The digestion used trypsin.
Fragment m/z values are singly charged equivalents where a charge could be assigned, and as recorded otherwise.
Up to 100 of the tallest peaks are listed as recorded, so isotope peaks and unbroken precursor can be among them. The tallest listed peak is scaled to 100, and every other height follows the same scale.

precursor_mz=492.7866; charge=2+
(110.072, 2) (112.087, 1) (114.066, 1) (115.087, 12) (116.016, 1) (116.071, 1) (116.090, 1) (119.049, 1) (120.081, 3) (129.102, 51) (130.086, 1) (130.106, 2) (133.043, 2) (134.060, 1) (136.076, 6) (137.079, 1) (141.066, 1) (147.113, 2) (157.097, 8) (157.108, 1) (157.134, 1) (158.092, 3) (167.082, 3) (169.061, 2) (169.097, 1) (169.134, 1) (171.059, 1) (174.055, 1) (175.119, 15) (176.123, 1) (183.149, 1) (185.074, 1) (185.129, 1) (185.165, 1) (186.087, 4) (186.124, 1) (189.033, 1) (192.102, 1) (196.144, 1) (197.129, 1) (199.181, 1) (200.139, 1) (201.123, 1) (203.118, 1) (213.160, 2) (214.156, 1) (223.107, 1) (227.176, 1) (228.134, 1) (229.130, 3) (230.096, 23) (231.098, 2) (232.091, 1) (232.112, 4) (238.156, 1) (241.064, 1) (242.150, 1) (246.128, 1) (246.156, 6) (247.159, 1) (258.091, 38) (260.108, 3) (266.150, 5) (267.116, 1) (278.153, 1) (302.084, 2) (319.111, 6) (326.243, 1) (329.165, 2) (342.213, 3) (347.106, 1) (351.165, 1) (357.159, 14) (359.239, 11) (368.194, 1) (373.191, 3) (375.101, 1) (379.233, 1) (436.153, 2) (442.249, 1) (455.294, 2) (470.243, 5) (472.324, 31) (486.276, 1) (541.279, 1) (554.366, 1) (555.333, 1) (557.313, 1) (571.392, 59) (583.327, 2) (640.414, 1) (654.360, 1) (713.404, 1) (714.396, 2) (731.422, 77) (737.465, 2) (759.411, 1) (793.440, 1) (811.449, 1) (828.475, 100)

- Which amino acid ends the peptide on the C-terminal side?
  Arginine, symbol R.

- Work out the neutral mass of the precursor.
  983.559 Da = 2 × (m/z − 1.00728).

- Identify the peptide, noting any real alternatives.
  GVPC[Carbamidomethyl]VLLAR 99%

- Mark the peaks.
  112.087 -> immonium R-NH3; 129.102 -> a2; 130.106 -> a2 13C; 133.043 -> immonium C(cam); 157.097 -> b2; 157.108 -> y1-H2O; 157.134 -> internal-LA-CO; 158.092 -> y1-NH3; 169.134 -> internal-VP-CO; 175.119 -> y1; 176.123 -> y1 13C; 185.129 -> internal-LA; 185.165 -> internal-VL-CO; 197.129 -> internal-VP; 199.181 -> internal-LL-CO; 213.160 -> internal-VL; 227.176 -> internal-LL; 229.130 -> y2-NH3; 230.096 -> internal-PC[Carbamidomethyl]-CO; 231.098 -> internal-PC[Carbamidomethyl]-CO 13C; 232.112 -> internal-C[Carbamidomethyl]V-CO; 246.156 -> y2; 247.159 -> y2 13C; 258.091 -> internal-PC[Carbamidomethyl]; 260.108 -> internal-C[Carbamidomethyl]V; 326.243 -> internal-VLL; 342.213 -> y3-NH3; 357.159 -> internal-VPC[Carbamidomethyl]; 359.239 -> y3; 373.191 -> internal-C[Carbamidomethyl]VL; 455.294 -> y4-NH3; 470.243 -> internal-PC[Carbamidomethyl]VL; 472.324 -> y4; 486.276 -> internal-C[Carbamidomethyl]VLL; 554.366 -> y5-NH3; 571.392 -> y5; 583.327 -> internal-PC[Carbamidomethyl]VLL; 654.360 -> internal-PC[Carbamidomethyl]VLLA; 714.396 -> y6-NH3; 731.422 -> y6; 811.449 -> y7-NH3; 828.475 -> y7

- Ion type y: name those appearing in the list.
  y1, y2, y3, y4, y5, y6 and y7.

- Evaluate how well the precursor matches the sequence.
  The m/z calculates to 492.7866, so the error is 0.0 ppm.

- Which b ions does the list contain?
  b2.